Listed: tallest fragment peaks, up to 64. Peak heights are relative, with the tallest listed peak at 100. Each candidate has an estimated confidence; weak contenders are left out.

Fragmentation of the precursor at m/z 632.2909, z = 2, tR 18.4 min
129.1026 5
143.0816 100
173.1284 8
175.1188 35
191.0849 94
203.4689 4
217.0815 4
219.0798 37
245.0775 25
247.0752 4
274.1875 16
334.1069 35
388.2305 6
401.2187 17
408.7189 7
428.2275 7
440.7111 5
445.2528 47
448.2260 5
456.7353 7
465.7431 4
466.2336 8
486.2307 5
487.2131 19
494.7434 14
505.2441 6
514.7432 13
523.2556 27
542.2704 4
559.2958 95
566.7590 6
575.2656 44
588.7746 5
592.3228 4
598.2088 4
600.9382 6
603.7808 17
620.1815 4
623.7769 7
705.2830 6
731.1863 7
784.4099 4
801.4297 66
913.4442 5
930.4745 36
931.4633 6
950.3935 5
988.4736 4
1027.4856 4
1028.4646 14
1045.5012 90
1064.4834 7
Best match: SMDEK[+114.0429]NGNVR - 0.99
Chemical formula: C48H82N18O20S | Calculated monoisotopic mass: 1262.5673 Da | Precursor mass error: -0.1 ppm | Matched intensity: 71% | Cleavages seen: 9 of 9 | Protein match: Protein mono-ADP-ribosyltransferase PARP14 (Parp14, Q2EMV9) | Organism: Mus musculus
Ion assignments: 175.1188 -> y1, 191.0849 -> a2, 217.0815 -> int. DE-CO, 219.0798 -> b2, 245.0775 -> int. DE, 247.0752 -> int. MD, 274.1875 -> y2, 334.1069 -> b3, 388.2305 -> y3, 401.2187 -> y6²⁺, 428.2275 -> y4-NH3, 445.2528 -> y4, 456.7353 -> y7-H2O²⁺, 465.7431 -> y7²⁺, 486.2307 -> int. EK[+114.0429]N, 487.2131 -> int. DEK[+114.0429], 514.7432 -> y8-NH3²⁺, 523.2556 -> y8²⁺, 542.2704 -> y5-NH3, 559.2958 -> y5, 588.7746 -> y9²⁺, 623.7769 -> precursor-NH3²⁺, 705.2830 -> b5, 784.4099 -> y6-NH3, 801.4297 -> y6, 913.4442 -> y7-NH3, 930.4745 -> y7, 1027.4856 -> y8-H2O, 1045.5012 -> y8

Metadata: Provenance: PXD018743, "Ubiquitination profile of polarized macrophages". Source organism: Mus musculus. Recorded for this sample: material: macrophages; treatment: lipopolysaccharide; extract: K-ε-GG ubiquitin remnant peptide enrichment. Proteins were digested with trypsin. Mass spectrometer Q Exactive, fragmentation HCD.